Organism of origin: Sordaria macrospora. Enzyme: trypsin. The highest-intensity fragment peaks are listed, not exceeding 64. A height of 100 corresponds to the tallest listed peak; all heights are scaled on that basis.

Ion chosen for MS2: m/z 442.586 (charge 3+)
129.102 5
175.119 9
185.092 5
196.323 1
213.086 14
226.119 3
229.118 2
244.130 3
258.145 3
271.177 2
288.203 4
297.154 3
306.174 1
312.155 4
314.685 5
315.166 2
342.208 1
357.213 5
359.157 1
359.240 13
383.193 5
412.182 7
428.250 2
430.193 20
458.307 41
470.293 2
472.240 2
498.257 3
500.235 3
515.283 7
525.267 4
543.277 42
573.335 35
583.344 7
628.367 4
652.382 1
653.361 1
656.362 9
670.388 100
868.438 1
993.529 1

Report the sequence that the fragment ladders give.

The neutral mass of the precursor (m/z 442.586, 3+) is 1324.736 Da.

y series, C-terminal end first, starting from the mass of water plus a proton (19.018):
y1 175.119: +156.101 = R
y2 288.203: +113.084 = L/I
y3 359.240: +71.037 = A
y4 458.307: +99.067 = V
y5 573.335: +115.028 = D
y6 670.388: +97.053 = P
The gap from the last y ion to the whole peptide (MH+) is 655.36, which corresponds to a gap, left open

Reading the b ions from the N-terminus, with a proton (1.007) as the start:
b 315.166: +314.159 = a gap that fits K + W (order open)
b 430.193: +115.027 = D
b 543.277: +113.084 = L/I
b 656.362: +113.085 = L/I
b 868.438: +212.076 = a gap that fits D + P (order open)

Combined: <314.159>DLLPDVALR. These steps give only the mass of each gap. Leu and Ile weigh the same, so both are written L.

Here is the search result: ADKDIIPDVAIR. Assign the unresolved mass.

The gap of 314.159 is ADK, calculated 314.159.
Total: 1324.735 Da calculated, 1324.736 Da from the precursor.

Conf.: 0.99
Peak annotations:
670.39 → y(6)
543.28 → b(5)
458.31 → y(4)
573.34 → y(5)
430.19 → b(4)
213.09 → int. PD
359.24 → y(3)
656.36 → b(6)
175.12 → y(1)
515.28 → a(5)
412.18 → b(4)-H2O
383.19 → int. PDVA
357.21 → int. KDI
185.09 → int. PD-CO
525.27 → b(5)-H2O
628.37 → a(6)
312.16 → int. PDV
288.20 → y(2)
297.15 → b(3)-H2O
244.13 → int. DK
315.17 → b(3)
472.24 → int. DKDI
470.29 → int. KDII
271.18 → y(2)-NH3
229.12 → int. DI
653.36 → y(6)-NH3
359.16 → int. DKD
868.44 → b(8)
652.38 → y(6)-H2O